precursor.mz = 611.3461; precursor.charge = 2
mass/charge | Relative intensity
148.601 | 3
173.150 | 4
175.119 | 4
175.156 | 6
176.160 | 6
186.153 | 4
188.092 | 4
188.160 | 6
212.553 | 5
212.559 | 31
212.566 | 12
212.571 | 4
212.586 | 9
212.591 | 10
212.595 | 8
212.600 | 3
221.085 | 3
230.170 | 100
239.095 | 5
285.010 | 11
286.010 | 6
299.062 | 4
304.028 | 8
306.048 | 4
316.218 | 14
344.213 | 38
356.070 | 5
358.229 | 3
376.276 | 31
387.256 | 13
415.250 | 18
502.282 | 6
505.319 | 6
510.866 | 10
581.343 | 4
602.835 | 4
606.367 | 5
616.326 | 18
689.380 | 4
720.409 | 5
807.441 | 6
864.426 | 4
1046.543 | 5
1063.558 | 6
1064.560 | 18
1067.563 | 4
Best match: [TMT6plex]-NASNTEK[TMT6plex]
Confidence in the match: firm, 99%
Modified residues: a TMT 6/10/11-plex tag on the N-terminus and a TMT 6/10/11-plex tag on K7
Molecular formula: C45[13C]8H90N12[15N]2O18
Theoretical neutral mass: 1220.6767 Da
Backbone bonds with an ion: 6 of 6
Species: Mus musculus
Residues the ladder does not order: none
What each peak is:
- 230.17: intact tag
- 316.22: a1
- 344.21: b1
- 376.28: y1
- 387.26: a2
- 415.25: b2
- 502.28: b3
- 505.32: y2
- 602.84: parent-NH3^2
- 606.37: y3
- 616.33: b4
- 720.41: y4
- 807.44: y5

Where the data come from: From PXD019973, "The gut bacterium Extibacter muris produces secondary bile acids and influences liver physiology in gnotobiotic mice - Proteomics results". The material is from Mus musculus. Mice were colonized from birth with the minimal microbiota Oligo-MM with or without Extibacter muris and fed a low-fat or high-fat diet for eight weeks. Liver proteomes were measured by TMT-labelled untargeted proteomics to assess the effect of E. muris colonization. Sample details: material: liver. Digested with trypsin. The spectra were recorded on Q Exactive HF.